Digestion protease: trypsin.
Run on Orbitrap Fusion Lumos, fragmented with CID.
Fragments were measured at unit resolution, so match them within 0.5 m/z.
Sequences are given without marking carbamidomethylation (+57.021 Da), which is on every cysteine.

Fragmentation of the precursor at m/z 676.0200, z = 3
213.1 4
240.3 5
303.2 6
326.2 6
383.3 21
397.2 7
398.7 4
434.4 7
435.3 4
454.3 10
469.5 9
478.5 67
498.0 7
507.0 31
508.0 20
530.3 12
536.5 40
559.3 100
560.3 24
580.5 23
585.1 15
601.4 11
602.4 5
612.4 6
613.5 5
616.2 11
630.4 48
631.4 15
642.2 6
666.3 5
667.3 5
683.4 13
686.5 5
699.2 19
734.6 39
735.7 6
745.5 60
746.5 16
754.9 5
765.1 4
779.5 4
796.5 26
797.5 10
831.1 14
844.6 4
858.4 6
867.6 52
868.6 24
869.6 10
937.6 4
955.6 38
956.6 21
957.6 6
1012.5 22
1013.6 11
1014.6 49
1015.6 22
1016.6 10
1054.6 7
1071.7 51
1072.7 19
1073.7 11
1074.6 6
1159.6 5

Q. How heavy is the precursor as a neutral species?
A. Neutral mass: 2025.038 Da; formula: (m/z − 1.00728) × 3.

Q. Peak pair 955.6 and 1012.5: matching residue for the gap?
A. With a residue mass of 57.0, glycine (G) matches the gap of 56.9.

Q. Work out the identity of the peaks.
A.
* 559.3 = y5
* 630.4 = y6 +A
* 745.5 = y7 +D
* 858.4 = y8 +L
* 955.6 = y9 +P
* 478.5 = y9^2+
* 1012.5 = y10 +G
* 507.0 = y10^2+
* 1159.6 = y11 +F
* 580.5 = y11^2+
* 616.2 = y12^2+ +A
* 765.1 = y15^2+ +NAL
* 612.4 = b6
* 683.4 = b7 +A
* 796.5 = b8 +L
* 867.6 = b9 +A
* 1014.6 = b10 +F
* 1071.7 = b11 +G
* 536.5 = b11^2+
* 585.1 = b12^2+ +P
* 734.6 = b15^2+ +LDA
* 937.6 = y9-H2O
* 498.0 = y10-H2O^2+
* 666.3 = b7-NH3
* 779.5 = b8-NH3
* 1054.6 = b11-NH3
* 240.3 = a3
* 699.2 = b14^2+ or y14-H2O^2+
* 560.3 = y5 iso1
* 631.4 = y6 iso1
* 746.5 = y7 iso1
* 797.5 = b8 iso1
* 868.6 = b9 iso1
* 956.6 = y9 iso1
* 1013.6 = y10 iso1
* 1015.6 = b10 iso1
* 1072.7 = b11 iso1

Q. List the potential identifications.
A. PIGVMNALAFGPLDAPDTAR, probability 99%

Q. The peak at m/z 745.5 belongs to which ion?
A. m/z 745.5 is assigned as y7, that is, the last 7 residues (DAPDTAR), charge 1+.